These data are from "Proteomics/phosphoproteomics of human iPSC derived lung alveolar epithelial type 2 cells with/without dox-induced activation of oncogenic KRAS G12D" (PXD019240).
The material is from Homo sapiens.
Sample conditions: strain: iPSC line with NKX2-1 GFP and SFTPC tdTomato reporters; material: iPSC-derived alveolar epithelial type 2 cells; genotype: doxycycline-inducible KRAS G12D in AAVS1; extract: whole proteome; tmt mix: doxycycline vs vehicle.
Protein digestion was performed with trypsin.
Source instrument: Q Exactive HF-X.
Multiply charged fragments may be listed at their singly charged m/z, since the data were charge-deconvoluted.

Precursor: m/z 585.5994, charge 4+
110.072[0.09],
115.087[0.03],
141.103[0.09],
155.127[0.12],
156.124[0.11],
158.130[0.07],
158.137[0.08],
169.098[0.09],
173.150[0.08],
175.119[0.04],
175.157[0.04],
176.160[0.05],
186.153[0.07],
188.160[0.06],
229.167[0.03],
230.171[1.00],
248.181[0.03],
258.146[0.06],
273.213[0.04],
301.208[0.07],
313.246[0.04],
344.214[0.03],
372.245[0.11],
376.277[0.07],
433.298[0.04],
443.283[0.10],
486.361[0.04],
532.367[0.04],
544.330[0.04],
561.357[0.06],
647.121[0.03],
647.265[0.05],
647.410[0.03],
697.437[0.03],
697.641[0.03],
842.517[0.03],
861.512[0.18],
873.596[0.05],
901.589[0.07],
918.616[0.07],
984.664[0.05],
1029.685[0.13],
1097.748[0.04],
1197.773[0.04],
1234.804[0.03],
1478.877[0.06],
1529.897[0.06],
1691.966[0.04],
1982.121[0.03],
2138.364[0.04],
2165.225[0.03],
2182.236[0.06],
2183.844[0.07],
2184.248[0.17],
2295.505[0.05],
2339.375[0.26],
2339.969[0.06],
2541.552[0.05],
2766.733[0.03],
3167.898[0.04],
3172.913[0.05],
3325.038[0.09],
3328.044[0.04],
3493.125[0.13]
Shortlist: {"(tmt)-NIK(tmt)LGIHEDSQNRK(tmt)": 0.90}
Chemical formula: C93[13C]12H178N27[15N]3O29
Measured neutral mass: 2338.368 Da
Order not fixed by the main ion series: I2-G5, E8-D9, S10-R13
Interpreted peaks: 376.277 (y1), 861.512 (y5), 344.214 (b1), 984.664 (b5), 1097.748 (b6), 1234.804 (b7), 1478.877 (b9), 2339.375 (precursor), 110.072 (H immonium), 230.171 (tag ion)